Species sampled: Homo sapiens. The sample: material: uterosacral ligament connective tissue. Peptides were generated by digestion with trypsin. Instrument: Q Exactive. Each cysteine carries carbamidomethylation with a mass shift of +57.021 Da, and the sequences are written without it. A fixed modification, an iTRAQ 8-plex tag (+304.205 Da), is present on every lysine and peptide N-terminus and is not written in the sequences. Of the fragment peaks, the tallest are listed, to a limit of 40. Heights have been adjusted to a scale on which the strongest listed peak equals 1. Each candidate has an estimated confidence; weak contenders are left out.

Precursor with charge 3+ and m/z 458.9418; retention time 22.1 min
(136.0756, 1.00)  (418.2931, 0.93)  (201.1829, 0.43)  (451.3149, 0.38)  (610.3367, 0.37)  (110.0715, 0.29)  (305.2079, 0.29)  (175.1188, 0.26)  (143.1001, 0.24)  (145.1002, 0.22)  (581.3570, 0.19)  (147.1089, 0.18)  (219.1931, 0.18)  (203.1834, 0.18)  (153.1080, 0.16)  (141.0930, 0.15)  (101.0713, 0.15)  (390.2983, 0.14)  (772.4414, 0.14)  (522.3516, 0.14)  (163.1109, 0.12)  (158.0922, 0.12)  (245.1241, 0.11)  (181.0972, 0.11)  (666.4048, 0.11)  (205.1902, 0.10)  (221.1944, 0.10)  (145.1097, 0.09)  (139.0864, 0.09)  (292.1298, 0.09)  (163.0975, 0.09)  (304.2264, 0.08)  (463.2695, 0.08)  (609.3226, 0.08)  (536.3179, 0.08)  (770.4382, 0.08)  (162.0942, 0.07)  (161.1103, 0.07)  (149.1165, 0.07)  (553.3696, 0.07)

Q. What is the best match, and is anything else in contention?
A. IYQGSAK
Reliability: 99%
Runners-up: none

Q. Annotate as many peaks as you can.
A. 101.0713 immonium Q, 136.0756 immonium Y, 305.2079 intact tag, 390.2983 a1, 418.2931 b1, 451.3149 y1, 522.3516 y2, 581.3570 b2, 666.4048 y4